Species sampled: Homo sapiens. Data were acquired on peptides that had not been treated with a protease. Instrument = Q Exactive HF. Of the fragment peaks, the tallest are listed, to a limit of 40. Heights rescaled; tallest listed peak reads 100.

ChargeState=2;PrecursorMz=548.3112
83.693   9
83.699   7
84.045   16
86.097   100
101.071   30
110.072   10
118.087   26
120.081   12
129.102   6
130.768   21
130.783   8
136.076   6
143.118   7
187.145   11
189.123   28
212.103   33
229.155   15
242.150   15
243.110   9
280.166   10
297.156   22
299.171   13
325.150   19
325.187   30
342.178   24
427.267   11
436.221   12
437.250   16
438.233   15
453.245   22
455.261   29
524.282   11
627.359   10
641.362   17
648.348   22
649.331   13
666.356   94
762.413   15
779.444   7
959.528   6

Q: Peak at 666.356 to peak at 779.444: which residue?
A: The gap amounts to 113.088; the matching residue is leucine or isoleucine (L/I) at residue mass 113.084.

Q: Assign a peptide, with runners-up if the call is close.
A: QGGVLPNIQAV
Confidence: firm

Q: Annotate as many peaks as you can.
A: y1 = 118.087; y2 = 189.123; y6 = 641.362; b3 = 243.110; b4 = 342.178; b5 = 455.261; b7 = 666.356; b8 = 779.444; y3-H2O = 299.171; b4-NH3 = 325.150; b5-H2O = 437.250; b5-NH3 = 438.233; b7-H2O = 648.348; b7-NH3 = 649.331; b8-NH3 = 762.413; a1 = 101.071; a5 = 427.267; int(PN) = 212.103; int(IQ) = 242.150; int(LPN) = 325.187; int(PNIQ) = 453.245; int(PNIQA) = 524.282; immonium Q-NH3 = 84.045; immonium L/I = 86.097

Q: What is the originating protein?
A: Histone H2A type 1-A (H2AC1, Q96QV6), residues 105 to 115 (other genes whose proteins hold it: 12).

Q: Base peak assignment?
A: You are looking at immonium L/I at m/z 86.097, which corresponds to the immonium ion of leucine or isoleucine.

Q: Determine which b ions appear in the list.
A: b3, b4, b5, b7 and b8.